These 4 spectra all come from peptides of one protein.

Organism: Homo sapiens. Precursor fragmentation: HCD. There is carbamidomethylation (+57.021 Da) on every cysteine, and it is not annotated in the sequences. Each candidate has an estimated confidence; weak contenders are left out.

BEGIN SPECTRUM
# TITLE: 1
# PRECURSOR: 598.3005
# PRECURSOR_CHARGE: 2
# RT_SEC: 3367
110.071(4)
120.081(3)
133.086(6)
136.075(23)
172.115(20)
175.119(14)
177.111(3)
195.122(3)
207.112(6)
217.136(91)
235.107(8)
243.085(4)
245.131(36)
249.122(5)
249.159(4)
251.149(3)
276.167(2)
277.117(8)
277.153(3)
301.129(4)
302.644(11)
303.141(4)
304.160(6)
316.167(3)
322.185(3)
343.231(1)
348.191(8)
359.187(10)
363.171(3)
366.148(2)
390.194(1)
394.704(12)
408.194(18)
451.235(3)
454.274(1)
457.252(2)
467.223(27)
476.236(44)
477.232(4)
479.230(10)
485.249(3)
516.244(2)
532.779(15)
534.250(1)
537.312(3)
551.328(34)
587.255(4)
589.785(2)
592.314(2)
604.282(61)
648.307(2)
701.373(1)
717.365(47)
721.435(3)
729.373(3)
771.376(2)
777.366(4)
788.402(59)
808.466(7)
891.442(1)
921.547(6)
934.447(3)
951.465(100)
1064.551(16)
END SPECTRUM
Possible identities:
1) MLYALHYER [99%]
Annotated peaks:
110.071,Imm-H
136.075,Imm-Y
175.119,y1
207.112,int(YA-CO)
217.136,a2
235.107,int(YA)
245.131,b2
249.159,int(LY-CO)
251.149,int(LH)
277.153,int(LY)
301.129,int(HY)
302.644,y4^2+
304.160,y2
322.185,int(ALH)
348.191,int(LYA)
359.187,y5^2+
394.704,y6^2+
408.194,b3
451.235,a4
467.223,y3
476.236,y7^2+
479.230,b4
485.249,int(YALH)
532.779,y8^2+
587.255,y4-NH3
589.785,precursor-NH3^2+
592.314,b5
604.282,y4
717.365,y5
729.373,b6
771.376,y6-NH3
788.402,y6
934.447,y7-NH3
951.465,y7
1064.551,y8

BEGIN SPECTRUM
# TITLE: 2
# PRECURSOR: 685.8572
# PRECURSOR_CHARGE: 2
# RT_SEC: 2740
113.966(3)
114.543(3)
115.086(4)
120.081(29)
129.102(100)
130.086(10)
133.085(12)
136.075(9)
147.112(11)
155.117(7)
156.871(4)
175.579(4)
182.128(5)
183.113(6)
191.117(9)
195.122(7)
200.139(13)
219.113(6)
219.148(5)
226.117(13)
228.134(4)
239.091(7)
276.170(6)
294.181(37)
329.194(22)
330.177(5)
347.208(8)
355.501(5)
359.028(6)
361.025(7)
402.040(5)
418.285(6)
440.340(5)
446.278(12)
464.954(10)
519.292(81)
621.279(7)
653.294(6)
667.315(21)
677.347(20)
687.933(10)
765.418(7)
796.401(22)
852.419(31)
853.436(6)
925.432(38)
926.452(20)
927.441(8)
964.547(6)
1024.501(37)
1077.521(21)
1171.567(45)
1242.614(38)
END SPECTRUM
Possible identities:
1) KAFVENYPQFK [99%]
Annotated peaks:
120.081,Imm-F
129.102,y1-H2O
130.086,y1-NH3
136.075,Imm-Y
147.112,y1
182.128,b2-H2O
183.113,b2-NH3
191.117,int(AF-CO)
200.139,b2
219.113,int(AF)
226.117,int(PQ)
276.170,y2-H2O
294.181,y2
329.194,b3-H2O
330.177,b3-NH3
347.208,b3
446.278,b4
519.292,y4
677.347,precursor-NH3^2+
796.401,y6
852.419,b7
925.432,y7
1024.501,y8
1077.521,b9
1171.567,y9
1242.614,y10

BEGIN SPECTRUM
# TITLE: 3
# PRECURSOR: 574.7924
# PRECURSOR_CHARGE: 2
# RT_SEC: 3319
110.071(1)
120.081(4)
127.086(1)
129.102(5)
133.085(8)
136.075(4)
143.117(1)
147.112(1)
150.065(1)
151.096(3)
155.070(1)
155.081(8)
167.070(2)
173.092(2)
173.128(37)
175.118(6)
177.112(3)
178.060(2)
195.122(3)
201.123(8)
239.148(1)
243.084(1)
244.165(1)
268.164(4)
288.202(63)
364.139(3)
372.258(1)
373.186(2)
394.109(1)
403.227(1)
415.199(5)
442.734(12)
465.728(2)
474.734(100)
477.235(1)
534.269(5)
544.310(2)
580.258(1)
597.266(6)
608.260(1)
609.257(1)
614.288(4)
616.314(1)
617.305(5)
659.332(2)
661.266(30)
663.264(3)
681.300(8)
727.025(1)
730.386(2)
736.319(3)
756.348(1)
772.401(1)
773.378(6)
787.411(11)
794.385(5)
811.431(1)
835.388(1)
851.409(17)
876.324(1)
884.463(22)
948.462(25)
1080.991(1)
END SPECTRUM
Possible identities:
1) SLPGLM(ox)MDLR [98%]
Annotated peaks:
127.086,int(PG-CO)
155.081,int(PG)
173.128,a2
175.118,y1
201.123,b2
268.164,int(LPG)
288.202,y2
394.109,int(M(ox)MD)
403.227,y3
415.199,int(PGLM(ox))
442.734,y8-CH4SO^2+
465.728,y8-H2O^2+
474.734,y8^2+
534.269,y4
617.305,y5-CH4SO
661.266,int(PGLM(ox)MD)
681.300,y5
730.386,y6-CH4SO
787.411,y7-CH4SO
794.385,y6
851.409,y7
884.463,y8-CH4SO
948.462,y8

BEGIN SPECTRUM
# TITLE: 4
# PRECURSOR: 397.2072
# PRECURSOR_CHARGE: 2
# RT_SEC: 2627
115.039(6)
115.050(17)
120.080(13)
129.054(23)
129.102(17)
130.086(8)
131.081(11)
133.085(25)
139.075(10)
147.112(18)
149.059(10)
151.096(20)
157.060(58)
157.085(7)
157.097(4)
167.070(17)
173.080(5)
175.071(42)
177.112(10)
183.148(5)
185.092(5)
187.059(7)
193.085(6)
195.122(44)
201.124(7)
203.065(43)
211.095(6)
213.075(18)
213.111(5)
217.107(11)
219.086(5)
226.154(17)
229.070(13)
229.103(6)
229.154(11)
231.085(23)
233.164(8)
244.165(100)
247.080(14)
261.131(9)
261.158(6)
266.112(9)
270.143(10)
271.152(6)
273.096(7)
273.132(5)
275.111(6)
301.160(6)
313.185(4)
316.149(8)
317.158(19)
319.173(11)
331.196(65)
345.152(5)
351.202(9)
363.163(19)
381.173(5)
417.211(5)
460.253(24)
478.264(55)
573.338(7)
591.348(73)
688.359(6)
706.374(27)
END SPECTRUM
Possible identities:
1) SDLFSPK [99%]
Annotated peaks:
120.080,Imm-F
129.102,y1-H2O
130.086,y1-NH3
147.112,y1
157.097,int(SP-CO)
175.071,a2
185.092,int(SP)
203.065,b2
226.154,y2-H2O
233.164,int(LF-CO)
244.165,y2
261.158,int(LF)
313.185,y3-H2O
316.149,b3
331.196,y3
460.253,y4-H2O
478.264,y4
573.338,y5-H2O
591.348,y5
688.359,y6-H2O
706.374,y6

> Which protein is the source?
Vacuolar protein sorting-associated protein 45 (VPS45, Q9NRW7).

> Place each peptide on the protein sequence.
KAFVENYPQFK (312-322), MLYALHYER (389-397), SLPGLMMDLR (402-411), SDLFSPK (437-443).

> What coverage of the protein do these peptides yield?
They cover 37 of 570 residues (6%).